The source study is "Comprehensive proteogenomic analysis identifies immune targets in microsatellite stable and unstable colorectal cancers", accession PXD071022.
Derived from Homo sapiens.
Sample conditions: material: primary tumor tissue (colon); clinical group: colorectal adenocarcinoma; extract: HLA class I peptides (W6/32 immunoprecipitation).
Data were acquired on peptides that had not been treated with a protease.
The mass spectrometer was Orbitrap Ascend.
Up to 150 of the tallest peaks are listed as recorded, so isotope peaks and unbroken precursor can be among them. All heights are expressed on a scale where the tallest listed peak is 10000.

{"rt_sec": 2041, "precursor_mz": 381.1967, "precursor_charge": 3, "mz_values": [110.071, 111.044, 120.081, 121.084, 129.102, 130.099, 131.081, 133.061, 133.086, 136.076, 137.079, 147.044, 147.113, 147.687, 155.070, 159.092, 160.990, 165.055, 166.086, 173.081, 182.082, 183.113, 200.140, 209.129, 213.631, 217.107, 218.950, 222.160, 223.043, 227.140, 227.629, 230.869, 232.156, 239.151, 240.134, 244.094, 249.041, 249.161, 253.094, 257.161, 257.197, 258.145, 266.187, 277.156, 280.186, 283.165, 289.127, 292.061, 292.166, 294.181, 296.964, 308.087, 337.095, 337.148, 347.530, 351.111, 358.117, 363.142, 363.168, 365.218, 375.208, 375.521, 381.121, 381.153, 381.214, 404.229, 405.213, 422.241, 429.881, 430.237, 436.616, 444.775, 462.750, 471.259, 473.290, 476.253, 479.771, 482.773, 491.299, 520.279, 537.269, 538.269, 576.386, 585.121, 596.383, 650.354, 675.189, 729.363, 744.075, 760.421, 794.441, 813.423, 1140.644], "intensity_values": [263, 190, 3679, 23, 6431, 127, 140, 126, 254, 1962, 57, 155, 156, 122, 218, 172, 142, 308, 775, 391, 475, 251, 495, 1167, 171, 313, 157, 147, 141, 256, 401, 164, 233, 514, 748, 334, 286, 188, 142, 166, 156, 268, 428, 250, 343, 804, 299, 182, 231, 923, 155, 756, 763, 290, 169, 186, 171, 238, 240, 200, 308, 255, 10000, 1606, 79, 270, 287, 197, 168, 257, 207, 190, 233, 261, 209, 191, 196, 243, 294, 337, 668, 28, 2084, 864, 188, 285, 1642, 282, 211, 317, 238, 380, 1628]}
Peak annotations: [(120.081, "Imm-F"), (121.084, "Imm-F 13C"), (129.102, "b2++"), (166.086, "y1"), (183.113, "y3++"), (257.197, "b2"), (277.156, "y2-NH3"), (294.181, "y2"), (365.218, "y3"), (375.521, "prec-NH3+++"), (476.253, "y4-H2O")]
Possible identities:
* KKMMEEAKF [85%]
Mods: none
Elemental formula: C50H84N12O14S2
Theoretical neutral mass: 1140.5671 Da
From protein: Transcription elongation regulator 1 (TCERG1, O14776)
Protein's organism: Homo sapiens
Neutral mass: 1140.568 Da
Probable second peptide in the scan: AKKYIDQKF/3 at m/z 380.89, with b2 200.140, y3 422.241, b4 491.299, y4 537.269, y5 650.354